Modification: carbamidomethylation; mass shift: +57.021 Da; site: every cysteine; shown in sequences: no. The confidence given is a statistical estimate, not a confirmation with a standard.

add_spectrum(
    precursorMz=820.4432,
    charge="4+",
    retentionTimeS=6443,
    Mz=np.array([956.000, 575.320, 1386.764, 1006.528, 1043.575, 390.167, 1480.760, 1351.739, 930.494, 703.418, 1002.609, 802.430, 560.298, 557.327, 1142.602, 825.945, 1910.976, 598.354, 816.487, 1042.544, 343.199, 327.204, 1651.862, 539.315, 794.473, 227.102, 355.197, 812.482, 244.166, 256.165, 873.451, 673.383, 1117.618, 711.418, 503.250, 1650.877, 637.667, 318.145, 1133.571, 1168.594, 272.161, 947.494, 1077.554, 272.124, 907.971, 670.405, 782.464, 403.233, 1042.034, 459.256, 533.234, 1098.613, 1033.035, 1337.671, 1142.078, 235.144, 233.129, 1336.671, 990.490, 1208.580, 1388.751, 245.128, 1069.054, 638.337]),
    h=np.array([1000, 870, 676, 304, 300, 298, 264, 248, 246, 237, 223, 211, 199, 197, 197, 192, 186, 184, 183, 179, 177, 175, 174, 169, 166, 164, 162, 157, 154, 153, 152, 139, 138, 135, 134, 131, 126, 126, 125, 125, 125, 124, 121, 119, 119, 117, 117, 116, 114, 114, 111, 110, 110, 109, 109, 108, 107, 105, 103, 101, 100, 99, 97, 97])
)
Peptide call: TISALAIAALAEAATPYGIESFDSVLKPLW(+31.99)K
Est. probability: 0.85
Modified residues: dioxidation on W30; Formula: C152H240N34O46; Calculated monoisotopic mass: 3277.7486 Da; Precursor error: -1.5 ppm; Protein match: Splicing factor 3B subunit 1 (SF3B1, O75533); Position in protein: 703-733; Species: Homo sapiens; Measured neutral mass: 3277.744 Da; Order not fixed by the main ion series: T1-A6, L10-A11, P16-Y17, G18-I19, S21-F22, S24-V25, P28-K31
Peak labels: 575.320 y4, 703.418 y5, 235.144 y5(3+), 816.487 y6, 1002.609 y8, 1117.618 y9, 1351.739 y11, 1480.760 y12, 1650.877 y14, 825.945 y14(2+), 1910.976 y16, 956.000 y16(2+), 637.667 y16(3+), 1006.528 y17(2+), 1042.034 y18(2+), 1077.554 y19(2+), 1142.078 y20(2+), 557.327 b6, 670.405 b7, 812.482 b9, 947.494 y16-NH3(2+), 1033.035 y18-H2O(2+), 1069.054 y19-NH3(2+), 1133.571 y20-NH3(2+), 1168.594 y21-H2O(2+), 1388.751 y26-NH3(2+), 355.197 b4-H2O, 539.315 b6-H2O, 794.473 b9-H2O, 256.165 internal ALA, 272.124 internal AEA, 272.161 internal ISA, 318.145 internal PYG, 327.204 internal AIAA, 343.199 internal SALA, 1042.544 y18(2+)+i

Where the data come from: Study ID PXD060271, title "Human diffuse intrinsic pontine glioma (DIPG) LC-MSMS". Sampled organism(s): Homo sapiens. Proteins were cut into peptides with trypsin. The measurements used Q Exactive HF as the mass spectrometer and HCD for fragmentation.